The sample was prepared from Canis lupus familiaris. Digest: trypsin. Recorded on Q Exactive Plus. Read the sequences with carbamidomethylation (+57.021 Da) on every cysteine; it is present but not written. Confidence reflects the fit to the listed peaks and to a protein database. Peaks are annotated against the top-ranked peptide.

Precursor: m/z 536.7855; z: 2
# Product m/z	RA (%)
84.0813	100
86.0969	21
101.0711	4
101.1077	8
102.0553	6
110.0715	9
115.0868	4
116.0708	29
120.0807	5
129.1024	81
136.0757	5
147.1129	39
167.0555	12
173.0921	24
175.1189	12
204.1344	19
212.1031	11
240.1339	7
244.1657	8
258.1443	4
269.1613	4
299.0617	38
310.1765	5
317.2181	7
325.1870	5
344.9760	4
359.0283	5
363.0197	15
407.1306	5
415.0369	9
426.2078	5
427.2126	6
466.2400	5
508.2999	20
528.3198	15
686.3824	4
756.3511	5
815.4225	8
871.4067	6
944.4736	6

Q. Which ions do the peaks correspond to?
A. 147.11 -> y1, 204.13 -> y2, 317.22 -> y3, 528.32 -> y5, 686.38 -> y7, 815.42 -> y8, 944.47 -> y9, 258.14 -> b2, 756.35 -> b7, 129.10 -> y1-H2O, 240.13 -> b2-H2O, 101.11 -> a1, 325.19 -> int PNL, 84.08 -> imm(K-NH3), 86.10 -> imm(L/I), 102.06 -> imm(E)

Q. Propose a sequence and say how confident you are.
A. KEEGTPNLGK
Confidence: secure

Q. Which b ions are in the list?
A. b2 and b7.

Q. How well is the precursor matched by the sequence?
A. A theoretical m/z of 536.7853 puts the error at +0.4 ppm.